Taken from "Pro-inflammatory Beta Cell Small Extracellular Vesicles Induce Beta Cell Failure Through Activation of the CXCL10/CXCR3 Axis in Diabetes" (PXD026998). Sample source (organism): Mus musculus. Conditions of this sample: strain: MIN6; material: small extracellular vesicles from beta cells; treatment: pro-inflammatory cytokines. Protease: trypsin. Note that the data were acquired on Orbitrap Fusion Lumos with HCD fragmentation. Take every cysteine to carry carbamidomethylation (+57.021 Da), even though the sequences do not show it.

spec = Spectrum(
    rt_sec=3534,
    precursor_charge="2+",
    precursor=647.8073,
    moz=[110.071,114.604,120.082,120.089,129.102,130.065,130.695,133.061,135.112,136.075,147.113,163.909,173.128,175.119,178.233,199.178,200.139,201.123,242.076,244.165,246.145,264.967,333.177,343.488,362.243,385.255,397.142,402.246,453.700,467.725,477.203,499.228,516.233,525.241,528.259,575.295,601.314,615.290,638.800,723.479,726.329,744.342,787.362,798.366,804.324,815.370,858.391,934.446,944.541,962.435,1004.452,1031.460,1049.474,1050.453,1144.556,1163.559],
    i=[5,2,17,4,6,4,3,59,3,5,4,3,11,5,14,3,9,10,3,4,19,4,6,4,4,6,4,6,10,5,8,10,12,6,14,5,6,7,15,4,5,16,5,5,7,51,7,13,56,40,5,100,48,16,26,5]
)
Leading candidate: NLYHSEAFSIN (prob. 0.99)
Molecular formula: C58H83N15O19
Calculated monoisotopic mass: 1293.5990 Da
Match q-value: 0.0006
From protein: Alpha-1-antiproteinase (SERPINA1, P34955)
Position in protein: 158-168
Measured neutral mass: 1293.600 Da
Cleavage: one end was not made by the enzyme
Fragment annotation: 110.071 [H immonium], 120.082 [F immonium], 133.061 [y1], 136.075 [Y immonium], 173.128 [int. SI-CO], 200.139 [a2], 201.123 [int. SI], 246.145 [y2], 333.177 [y3], 516.233 [b9-H2O++], 525.241 [b9++], 528.259 [b4], 615.290 [b5], 638.800 [p-H2O++], 726.329 [b6-H2O], 744.342 [b6], 815.370 [b7], 934.446 [a8], 962.435 [b8], 1031.460 [b9-H2O], 1049.474 [b9], 1050.453 [y9-NH3], 1144.556 [b10-H2O]